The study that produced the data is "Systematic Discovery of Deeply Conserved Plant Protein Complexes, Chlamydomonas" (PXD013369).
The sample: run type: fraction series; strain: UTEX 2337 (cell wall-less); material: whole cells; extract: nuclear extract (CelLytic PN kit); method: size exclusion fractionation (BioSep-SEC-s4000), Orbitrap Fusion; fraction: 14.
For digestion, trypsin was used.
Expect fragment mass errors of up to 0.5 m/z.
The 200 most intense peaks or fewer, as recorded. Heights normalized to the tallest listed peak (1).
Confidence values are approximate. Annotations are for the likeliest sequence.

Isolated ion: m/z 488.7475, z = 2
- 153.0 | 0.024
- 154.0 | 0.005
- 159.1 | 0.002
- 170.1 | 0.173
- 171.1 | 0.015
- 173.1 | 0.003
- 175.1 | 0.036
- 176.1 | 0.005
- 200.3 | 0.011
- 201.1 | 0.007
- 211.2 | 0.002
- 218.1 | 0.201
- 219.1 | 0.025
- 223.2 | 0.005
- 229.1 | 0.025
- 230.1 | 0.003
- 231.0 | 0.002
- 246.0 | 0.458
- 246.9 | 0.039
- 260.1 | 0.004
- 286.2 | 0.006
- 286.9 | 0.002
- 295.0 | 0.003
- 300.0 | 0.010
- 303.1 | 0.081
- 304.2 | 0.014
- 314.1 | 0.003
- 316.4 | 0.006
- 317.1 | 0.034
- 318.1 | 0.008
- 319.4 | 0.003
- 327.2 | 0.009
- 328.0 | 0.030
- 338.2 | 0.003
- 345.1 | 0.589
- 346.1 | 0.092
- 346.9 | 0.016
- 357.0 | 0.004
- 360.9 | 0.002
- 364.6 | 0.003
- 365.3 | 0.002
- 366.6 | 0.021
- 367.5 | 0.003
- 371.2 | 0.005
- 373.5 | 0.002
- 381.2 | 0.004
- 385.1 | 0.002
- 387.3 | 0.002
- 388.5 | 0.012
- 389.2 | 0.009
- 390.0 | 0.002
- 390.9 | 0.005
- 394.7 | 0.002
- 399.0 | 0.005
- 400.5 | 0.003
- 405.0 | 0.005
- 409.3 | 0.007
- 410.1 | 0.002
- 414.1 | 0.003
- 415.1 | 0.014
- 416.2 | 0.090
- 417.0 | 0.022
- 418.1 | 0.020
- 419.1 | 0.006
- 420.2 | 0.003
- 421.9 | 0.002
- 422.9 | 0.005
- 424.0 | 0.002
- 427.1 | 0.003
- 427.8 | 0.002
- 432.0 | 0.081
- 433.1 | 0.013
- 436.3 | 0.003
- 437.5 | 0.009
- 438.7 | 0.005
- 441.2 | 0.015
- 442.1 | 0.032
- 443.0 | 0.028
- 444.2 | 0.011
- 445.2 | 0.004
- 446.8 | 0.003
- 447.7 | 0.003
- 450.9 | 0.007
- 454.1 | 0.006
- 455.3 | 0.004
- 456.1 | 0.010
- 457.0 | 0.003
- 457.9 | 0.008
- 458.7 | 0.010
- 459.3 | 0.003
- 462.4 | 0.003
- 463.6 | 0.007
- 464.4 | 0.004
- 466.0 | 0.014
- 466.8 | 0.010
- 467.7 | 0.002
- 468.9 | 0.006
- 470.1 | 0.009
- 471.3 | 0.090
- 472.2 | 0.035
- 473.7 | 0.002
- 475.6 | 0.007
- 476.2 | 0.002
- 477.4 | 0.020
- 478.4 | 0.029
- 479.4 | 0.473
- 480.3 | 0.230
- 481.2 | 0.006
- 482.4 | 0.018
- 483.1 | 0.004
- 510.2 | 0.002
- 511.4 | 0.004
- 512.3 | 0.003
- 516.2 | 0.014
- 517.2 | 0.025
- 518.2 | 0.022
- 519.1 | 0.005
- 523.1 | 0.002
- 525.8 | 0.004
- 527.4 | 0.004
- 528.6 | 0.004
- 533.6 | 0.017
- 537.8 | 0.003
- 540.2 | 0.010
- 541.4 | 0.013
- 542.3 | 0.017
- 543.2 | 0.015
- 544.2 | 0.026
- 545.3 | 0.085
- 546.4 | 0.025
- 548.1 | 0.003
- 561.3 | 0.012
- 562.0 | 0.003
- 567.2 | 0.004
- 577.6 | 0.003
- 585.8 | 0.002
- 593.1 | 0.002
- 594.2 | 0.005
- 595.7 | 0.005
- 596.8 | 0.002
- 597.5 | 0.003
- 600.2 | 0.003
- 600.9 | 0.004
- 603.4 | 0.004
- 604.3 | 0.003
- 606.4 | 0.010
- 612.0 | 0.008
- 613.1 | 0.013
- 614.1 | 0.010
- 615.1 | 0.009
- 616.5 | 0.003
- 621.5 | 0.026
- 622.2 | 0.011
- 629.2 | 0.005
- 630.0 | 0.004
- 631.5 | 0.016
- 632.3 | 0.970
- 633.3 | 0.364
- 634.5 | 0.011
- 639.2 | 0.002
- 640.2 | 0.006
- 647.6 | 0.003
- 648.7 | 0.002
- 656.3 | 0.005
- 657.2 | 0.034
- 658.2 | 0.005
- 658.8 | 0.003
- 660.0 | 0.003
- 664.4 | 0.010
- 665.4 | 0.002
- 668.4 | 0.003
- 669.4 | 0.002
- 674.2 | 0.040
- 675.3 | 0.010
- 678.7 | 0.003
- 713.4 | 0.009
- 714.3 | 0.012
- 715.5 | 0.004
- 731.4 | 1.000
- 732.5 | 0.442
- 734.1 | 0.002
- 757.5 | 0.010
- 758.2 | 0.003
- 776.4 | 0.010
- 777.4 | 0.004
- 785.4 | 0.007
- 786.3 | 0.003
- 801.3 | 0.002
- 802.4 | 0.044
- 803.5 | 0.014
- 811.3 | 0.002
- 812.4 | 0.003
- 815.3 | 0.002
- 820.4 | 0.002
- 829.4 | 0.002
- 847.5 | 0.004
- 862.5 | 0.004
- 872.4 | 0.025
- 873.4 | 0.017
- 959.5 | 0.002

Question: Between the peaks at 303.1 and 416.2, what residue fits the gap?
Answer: Gap of 113.1 observed, consistent with residue mass 113.1 for leucine or isoleucine (L/I).

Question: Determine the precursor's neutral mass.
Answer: In daltons, 975.480, from (m/z − 1.00728) × 2.

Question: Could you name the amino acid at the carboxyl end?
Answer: R (arginine).

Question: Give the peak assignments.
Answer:
175.1: y1
218.1: a2
229.1: b2-NH3
246.0: b2
303.1: y2
317.1: a3
328.0: b3-NH3
345.1: b3
416.2: y3
417.0: y3 13C
432.0: b4 or y7^2+
479.4: parent-H2O^2+
544.2: b5-NH3
545.3: y4
546.4: y4 13C
632.3: y5
633.3: y5 13C
657.2: b6-NH3
658.2: b6-NH3 13C
674.2: b6
675.3: b6 13C
731.4: y6
732.5: y6 13C
802.4: b7
803.5: b7 13C

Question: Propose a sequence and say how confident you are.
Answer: NMVSELQR (confident)

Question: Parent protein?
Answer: Phosphoenolpyruvate carboxylase 2 (Ppc2, Q6R2V6), residues 191 to 198; number of other genes with the same peptide: 1.